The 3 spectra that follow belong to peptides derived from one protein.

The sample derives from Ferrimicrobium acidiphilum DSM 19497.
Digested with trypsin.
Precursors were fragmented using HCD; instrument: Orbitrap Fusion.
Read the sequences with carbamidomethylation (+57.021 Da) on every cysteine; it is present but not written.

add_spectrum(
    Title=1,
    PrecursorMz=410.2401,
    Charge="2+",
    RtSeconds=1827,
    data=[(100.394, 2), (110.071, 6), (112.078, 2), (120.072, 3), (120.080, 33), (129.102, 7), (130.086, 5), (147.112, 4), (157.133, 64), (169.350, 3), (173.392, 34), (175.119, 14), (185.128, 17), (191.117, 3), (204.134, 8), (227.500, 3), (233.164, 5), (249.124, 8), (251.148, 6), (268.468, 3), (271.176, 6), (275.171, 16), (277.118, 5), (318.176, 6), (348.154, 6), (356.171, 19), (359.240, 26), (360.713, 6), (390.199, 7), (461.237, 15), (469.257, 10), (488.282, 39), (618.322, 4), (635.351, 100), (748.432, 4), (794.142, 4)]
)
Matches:
- ALFEALR, near certain
Marked peaks: 635.351 y5, 157.133 a2, 488.282 y4, 120.080 immonium F, 359.240 y3, 185.128 b2, 461.237 b4, 175.119 y1, 249.124 internal-FE-CO, 390.199 internal-LFE, 271.176 y2-NH3, 348.154 internal-FEA, 318.176 y5^2+, 277.118 internal-FE, 748.432 y6, 618.322 y5-NH3

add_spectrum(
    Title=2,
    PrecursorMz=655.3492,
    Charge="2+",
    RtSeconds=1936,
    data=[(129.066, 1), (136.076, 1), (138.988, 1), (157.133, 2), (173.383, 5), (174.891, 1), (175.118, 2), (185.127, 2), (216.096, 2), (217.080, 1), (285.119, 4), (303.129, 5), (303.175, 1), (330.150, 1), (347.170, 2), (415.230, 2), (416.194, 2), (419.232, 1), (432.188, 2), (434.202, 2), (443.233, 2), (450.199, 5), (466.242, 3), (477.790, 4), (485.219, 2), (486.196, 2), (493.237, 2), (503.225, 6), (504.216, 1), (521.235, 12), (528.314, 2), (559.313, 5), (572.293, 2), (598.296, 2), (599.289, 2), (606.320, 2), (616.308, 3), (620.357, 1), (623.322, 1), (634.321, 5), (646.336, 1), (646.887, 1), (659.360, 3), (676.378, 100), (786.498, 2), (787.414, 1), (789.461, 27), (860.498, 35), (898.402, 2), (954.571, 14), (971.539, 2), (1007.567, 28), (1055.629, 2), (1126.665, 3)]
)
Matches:
- SSQFAIPIYQR, near certain
Marked peaks: 676.378 y5, 860.498 y7, 1007.567 y8, 789.461 y6, 521.235 b5, 503.225 b5-H2O, 450.199 b4, 634.321 b6, 303.129 b3, 285.119 b3-H2O, 466.242 y3, 616.308 b6-H2O, 185.127 internal-AI, 493.237 a5, 157.133 internal-AI-CO, 434.202 internal-SQFA, 175.118 y1, 347.170 internal-QFA, 432.188 b4-H2O, 606.320 a6, 216.096 internal-SQ, 303.175 y2, 136.076 immonium Y, 646.336 parent-H2O^2+

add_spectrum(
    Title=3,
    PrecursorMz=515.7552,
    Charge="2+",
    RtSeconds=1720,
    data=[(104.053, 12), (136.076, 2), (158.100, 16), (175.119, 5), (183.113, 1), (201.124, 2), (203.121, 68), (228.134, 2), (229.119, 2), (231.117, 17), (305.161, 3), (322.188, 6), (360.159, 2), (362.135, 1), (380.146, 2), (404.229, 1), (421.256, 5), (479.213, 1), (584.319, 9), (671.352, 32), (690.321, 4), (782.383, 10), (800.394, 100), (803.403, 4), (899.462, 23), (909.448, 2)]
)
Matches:
- MVESYVFR, near certain
Marked peaks: 800.394 y6, 203.121 a2, 671.352 y5, 899.462 y7, 231.117 b2, 104.053 immonium M, 782.383 y6-H2O, 584.319 y4, 322.188 y2, 421.256 y3, 175.119 y1, 305.161 y2-NH3, 360.159 b3, 136.076 immonium Y, 229.119 internal-VE, 380.146 internal-ESY, 201.124 internal-VE-CO, 404.229 y3-NH3, 362.135 internal-ESY-H2O, 479.213 internal-VESY

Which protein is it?
DUF262 domain-containing protein (FEAC_28740, A0A0D8FQI6).

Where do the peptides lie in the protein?
SSQFAIPIYQR (15-25), MVESYVFR (362-369), ALFEALR (594-600).

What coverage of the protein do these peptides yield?
Of the 709 residues in the protein, the peptides cover 26, or 4%.